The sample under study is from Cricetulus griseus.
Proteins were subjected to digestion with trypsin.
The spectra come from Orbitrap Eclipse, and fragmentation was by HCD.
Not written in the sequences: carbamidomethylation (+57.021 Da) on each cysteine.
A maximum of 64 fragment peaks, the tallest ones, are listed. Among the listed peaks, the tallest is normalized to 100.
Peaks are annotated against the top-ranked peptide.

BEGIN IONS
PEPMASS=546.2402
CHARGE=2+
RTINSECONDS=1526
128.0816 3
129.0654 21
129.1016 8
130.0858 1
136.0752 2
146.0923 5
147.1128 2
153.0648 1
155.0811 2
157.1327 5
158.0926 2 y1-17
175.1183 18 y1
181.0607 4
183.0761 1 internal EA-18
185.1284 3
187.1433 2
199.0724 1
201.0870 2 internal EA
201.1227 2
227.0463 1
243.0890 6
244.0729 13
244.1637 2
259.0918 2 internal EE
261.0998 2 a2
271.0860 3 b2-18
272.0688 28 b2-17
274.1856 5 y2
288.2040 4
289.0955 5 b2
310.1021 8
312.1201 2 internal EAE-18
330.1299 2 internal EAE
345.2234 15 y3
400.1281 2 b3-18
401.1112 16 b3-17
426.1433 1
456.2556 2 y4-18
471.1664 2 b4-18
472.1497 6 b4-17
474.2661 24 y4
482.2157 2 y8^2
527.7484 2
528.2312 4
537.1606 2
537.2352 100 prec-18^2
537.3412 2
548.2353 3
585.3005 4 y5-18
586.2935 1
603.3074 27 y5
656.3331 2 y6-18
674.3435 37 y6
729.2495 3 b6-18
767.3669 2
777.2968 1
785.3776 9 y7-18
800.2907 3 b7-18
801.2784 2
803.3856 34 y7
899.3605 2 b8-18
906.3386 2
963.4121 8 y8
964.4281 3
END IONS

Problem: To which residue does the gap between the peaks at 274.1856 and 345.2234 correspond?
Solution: The match is alanine (A): gap 71.0378, residue mass 71.0371.

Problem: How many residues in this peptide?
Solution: The peptide has 9 residues.

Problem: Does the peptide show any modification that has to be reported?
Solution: None to report.

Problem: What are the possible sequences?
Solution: QCEAEEAVR
Confidence: almost certain, 99%
Competing matches: none close

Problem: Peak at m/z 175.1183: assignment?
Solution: The peak at m/z 175.1183 is the ion y1, which here means the last residue (R), charge 1+.

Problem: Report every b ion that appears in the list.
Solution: b2.

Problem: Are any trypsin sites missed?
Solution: Zero missed sites.

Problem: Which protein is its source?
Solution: Plectin (PLEC, Q9JI55), residues 2485 to 2493 (other genes whose proteins hold it: 2).